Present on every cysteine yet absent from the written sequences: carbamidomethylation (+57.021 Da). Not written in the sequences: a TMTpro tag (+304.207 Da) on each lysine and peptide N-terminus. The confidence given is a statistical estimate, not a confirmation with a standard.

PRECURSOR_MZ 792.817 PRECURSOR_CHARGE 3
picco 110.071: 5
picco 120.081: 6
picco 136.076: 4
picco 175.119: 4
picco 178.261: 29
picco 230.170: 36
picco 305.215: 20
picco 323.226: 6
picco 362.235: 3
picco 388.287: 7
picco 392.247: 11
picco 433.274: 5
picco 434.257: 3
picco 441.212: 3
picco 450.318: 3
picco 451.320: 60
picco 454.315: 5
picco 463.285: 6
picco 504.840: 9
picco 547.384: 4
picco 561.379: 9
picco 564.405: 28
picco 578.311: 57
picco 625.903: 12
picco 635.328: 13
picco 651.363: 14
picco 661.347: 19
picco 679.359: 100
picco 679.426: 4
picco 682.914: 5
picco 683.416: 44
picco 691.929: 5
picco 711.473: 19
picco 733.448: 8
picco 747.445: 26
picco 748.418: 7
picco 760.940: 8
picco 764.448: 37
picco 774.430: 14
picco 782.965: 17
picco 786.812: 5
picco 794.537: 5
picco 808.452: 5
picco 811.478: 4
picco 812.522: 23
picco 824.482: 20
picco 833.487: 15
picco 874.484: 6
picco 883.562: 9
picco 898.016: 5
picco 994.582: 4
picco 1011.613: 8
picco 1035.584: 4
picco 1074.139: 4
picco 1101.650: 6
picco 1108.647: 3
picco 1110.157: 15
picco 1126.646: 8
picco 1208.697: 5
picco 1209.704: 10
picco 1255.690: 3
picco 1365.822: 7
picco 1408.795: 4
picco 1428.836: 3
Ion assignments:
| m/z | ion |
|---|---|
| 451.320 | y1 +K |
| 564.405 | y2 +I |
| 711.473 | y3 +F |
| 812.522 | y4 +T |
| 883.562 | y5 +A |
| 1011.613 | y6 +Q |
| 1126.646 | y7 +D |
| 1255.690 | y8 +E |
| 362.235 | b1 +G |
| 794.537 | b2 +K |
| 454.315 | b3++ +L |
| 504.840 | b4++ +T |
| 561.379 | b5++ +L |
| 625.903 | b6++ +E |
| 1365.822 | b7 +D |
| 683.416 | b7++ |
| 747.445 | b8++ +Q |
| 782.965 | b9++ +A |
| 833.487 | b10++ +T |
| 433.274 | y5-H2O++ |
| 994.582 | y6-NH3 |
| 824.482 | b10-H2O++ |
| 898.016 | b11-H2O++ |
| 786.812 | precursor-H2O+++ |
| 120.081 | immonium F |
| 305.215 | intact tag |
Best match: GKLTLEDQATFIK [99%]
Formula: C90[13C]21H185N19[15N]6O30; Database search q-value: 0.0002; Source protein: Dystroglycan 1 (Dag1, Q62165); Residues: 779-791; Organism: Mus musculus; Measured neutral mass: 2375.429 Da; Order not fixed by the main ion series: none

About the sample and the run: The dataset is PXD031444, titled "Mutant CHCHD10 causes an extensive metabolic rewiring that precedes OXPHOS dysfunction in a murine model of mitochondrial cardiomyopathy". This sample is of Mus musculus origin. Experimental condition: material: heart. The digestion used trypsin. Setup: Orbitrap Fusion Lumos, HCD.